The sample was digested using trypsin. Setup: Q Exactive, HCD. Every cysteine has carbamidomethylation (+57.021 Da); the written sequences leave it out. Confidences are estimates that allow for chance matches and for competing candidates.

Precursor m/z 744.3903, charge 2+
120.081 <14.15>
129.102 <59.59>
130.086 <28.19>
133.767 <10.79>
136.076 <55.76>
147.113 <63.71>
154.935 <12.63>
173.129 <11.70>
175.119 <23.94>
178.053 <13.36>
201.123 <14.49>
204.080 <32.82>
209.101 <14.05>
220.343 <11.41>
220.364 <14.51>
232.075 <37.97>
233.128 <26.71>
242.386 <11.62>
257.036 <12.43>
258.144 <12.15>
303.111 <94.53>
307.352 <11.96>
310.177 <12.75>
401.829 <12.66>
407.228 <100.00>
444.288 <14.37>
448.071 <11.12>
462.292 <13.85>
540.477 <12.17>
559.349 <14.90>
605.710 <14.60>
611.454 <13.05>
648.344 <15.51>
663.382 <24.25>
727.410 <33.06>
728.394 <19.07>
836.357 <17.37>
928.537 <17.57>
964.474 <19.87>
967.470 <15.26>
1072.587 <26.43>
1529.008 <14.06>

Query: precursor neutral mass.
1486.766 Da, from (m/z − 1.00728) × 2.

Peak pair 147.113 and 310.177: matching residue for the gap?
Peak-to-peak difference 163.064; matches tyrosine (Y), residue mass 163.063.

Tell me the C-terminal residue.
K = lysine.

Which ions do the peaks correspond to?
y1 (147.113), y2 (310.177), y3 (407.228), y10 (1072.587), b2 (232.075), b3 (303.111), y1-H2O (129.102), y1-NH3 (130.086), b10-H2O (964.474), a2 (204.080), int. TV-CO (173.129), int. TV (201.123), int. LGS (258.144), Y immonium (136.076)

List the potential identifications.
CAALGSHIATVPYK - 99%